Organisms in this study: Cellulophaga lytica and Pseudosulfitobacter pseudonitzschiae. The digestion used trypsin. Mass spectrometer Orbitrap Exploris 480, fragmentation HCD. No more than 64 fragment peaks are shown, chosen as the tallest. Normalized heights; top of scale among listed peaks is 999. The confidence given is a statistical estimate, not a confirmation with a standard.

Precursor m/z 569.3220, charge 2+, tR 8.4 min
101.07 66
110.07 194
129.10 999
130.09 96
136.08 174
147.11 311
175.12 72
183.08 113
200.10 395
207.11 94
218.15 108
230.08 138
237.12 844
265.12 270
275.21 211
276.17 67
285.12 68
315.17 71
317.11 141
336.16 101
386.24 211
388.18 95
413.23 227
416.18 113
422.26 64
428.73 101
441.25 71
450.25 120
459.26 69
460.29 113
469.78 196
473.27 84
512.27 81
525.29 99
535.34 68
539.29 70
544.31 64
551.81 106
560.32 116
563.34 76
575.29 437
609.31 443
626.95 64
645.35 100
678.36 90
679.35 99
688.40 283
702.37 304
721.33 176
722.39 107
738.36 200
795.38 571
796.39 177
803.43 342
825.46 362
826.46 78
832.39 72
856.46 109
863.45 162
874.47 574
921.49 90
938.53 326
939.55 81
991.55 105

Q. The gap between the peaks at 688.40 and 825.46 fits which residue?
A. A difference of 137.06 is observed; it matches histidine (H), residue mass 137.06.

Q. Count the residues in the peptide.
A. Length: 11 residues.

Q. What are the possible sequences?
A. AQLHIDGGAKK 0.99

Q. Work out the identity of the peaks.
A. 147.11 [y_1+], 275.21 [y_2+], 460.29 [y_5+], 688.40 [y_7+], 825.46 [y_8+], 413.23 [y_8++], 938.53 [y_9+], 469.78 [y_9++], 200.10 [b_2+], 450.25 [b_4+], 563.34 [b_5+], 678.36 [b_6+], 863.45 [b_9+], 991.55 [b_10+], 129.10 [y_1-H2O+], 130.09 [y_1-NH3+], 386.24 [y_4-NH3+], 525.29 [y_10-NH3++], 183.08 [b_2-NH3+], 535.34 [a_5+], 560.32 [parent-H2O++], 230.08 [DGG internal], 101.07 [imm(Q)], 110.07 [imm(H)]
Likely interfering peptide: TYATGTASPAAK (2+), giving 218.15 [y_2+], 265.12 [b_2+], 336.16 [b_3+], 473.27 [y_5+], 544.31 [y_6+], 803.43 [y_9+], 874.47 [y_10+]